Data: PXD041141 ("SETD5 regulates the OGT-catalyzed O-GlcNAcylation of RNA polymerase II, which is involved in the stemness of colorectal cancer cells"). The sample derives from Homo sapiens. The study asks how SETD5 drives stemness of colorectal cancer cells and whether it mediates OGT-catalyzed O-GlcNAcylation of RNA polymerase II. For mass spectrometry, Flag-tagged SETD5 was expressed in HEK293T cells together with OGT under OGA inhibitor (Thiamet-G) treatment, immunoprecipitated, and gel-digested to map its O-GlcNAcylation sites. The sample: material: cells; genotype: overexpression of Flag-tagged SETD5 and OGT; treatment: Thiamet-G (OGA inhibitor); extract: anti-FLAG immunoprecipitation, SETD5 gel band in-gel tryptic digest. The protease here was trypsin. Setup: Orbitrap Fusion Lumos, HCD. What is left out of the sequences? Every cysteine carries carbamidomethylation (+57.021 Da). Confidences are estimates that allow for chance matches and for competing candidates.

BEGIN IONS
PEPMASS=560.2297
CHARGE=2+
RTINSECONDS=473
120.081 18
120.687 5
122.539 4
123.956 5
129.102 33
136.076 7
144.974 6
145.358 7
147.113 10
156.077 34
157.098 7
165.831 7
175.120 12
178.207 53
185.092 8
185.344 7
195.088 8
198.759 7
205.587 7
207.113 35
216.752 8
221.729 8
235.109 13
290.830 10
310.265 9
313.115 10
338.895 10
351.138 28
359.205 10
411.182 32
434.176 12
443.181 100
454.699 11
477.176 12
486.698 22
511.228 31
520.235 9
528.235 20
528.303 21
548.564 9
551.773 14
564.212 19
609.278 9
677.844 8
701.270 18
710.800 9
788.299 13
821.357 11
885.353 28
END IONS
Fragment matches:
156.077: y1
477.176: y4
564.212: y5
701.270: y6
351.138: y6 2+
788.299: y7
885.353: y8
443.181: y8 2+
486.698: y9 2+
235.109: b2
821.357: y8-CH4SO
411.182: y8-CH4SO 2+
434.176: y8-H2O 2+
454.699: y9-CH4SO 2+
207.113: a2
528.235: prec-CH4SO 2+
157.098: int. SP-CO
185.092: int. SP
120.081: imm. F
Peptide: FSPSHSSM(+15.99)SH, secure, 99%
Elemental formula: C46H66N14O17S
Theoretical neutral mass: 1118.4451 Da
Cleavages seen: 7 of 9
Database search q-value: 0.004
Protein match: Histone-lysine N-methyltransferase SETD5 (SETD5, Q9C0A6)
Position in protein: 1130-1139
Protein's organism: Homo sapiens
Observed mass: 1118.445 Da
Cleavage: one end was not made by the enzyme
Residues the ladder does not order: S7-S9